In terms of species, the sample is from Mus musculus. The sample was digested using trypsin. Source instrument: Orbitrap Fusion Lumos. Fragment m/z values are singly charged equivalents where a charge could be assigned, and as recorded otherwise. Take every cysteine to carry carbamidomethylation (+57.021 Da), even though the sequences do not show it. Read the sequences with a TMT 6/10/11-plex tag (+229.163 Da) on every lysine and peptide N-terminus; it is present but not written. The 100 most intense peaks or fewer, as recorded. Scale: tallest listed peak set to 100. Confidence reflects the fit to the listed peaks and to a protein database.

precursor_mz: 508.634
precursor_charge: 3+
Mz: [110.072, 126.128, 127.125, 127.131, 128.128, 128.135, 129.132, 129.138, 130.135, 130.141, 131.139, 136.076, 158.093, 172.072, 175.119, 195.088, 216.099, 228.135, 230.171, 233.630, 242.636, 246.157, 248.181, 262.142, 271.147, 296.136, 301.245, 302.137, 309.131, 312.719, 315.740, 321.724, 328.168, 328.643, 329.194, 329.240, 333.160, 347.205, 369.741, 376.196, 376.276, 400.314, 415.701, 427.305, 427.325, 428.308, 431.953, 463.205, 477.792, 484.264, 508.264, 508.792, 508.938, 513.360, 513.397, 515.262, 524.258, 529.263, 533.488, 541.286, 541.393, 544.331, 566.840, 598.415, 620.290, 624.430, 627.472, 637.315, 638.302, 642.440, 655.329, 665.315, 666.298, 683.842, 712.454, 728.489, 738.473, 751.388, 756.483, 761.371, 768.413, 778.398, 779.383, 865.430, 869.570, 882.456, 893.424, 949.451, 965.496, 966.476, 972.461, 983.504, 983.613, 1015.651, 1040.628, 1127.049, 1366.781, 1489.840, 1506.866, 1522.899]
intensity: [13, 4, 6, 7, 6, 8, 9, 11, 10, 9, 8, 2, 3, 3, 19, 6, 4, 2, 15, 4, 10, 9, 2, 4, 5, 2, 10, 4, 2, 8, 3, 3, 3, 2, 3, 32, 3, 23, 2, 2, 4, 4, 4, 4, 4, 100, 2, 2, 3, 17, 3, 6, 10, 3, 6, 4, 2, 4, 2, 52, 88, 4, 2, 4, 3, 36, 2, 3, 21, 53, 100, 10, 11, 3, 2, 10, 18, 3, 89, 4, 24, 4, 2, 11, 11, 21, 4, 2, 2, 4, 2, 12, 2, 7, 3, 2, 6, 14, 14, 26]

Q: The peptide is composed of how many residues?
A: 12 amino acid residues.

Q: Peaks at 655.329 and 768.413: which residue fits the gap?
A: The match is leucine or isoleucine (L/I): gap 113.084, residue mass 113.084.

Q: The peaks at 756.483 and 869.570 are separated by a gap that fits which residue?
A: The gap comes to 113.087. The residue that fits is leucine or isoleucine (L/I), residue mass 113.084.

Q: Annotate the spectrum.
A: 175.119 y(1), 246.157 y(2), 347.205 y(3), 484.264 y(4), 242.636 y(4)(2+), 541.286 y(5), 271.147 y(5)(2+), 655.329 y(6), 328.168 y(6)(2+), 768.413 y(7), 882.456 y(8), 983.504 y(9), 329.240 b(1), 428.308 b(2), 541.393 b(3), 642.440 b(4), 756.483 b(5), 869.570 b(6), 983.613 b(7), 1040.628 b(8), 158.093 y(1)-17, 329.194 y(3)-18, 233.630 y(4)-18(2+), 524.258 y(5)-17, 262.142 y(5)-18(2+), 637.315 y(6)-18, 638.302 y(6)-17, 751.388 y(7)-17, 376.196 y(7)-17(2+), 865.430 y(8)-17, 965.496 y(9)-18, 966.476 y(9)-17, 624.430 b(4)-18, 738.473 b(5)-18, 301.245 a(1), 400.314 a(2), 513.397 a(3), 728.489 a(5), 172.072 internal NG, 195.088 internal GH, 216.099 internal TN, 228.135 internal NL, 296.136 internal GHT, 309.131 internal NGH, 110.072 H immonium, 230.171 tag ion, 126.128 reporter ion, 127.125 reporter ion, 127.131 reporter ion, 128.128 reporter ion, 128.135 reporter ion, 129.132 reporter ion, 129.138 reporter ion, 130.135 reporter ion, 130.141 reporter ion, 131.139 reporter ion

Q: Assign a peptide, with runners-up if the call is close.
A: VVITNLNGHTAR, 99%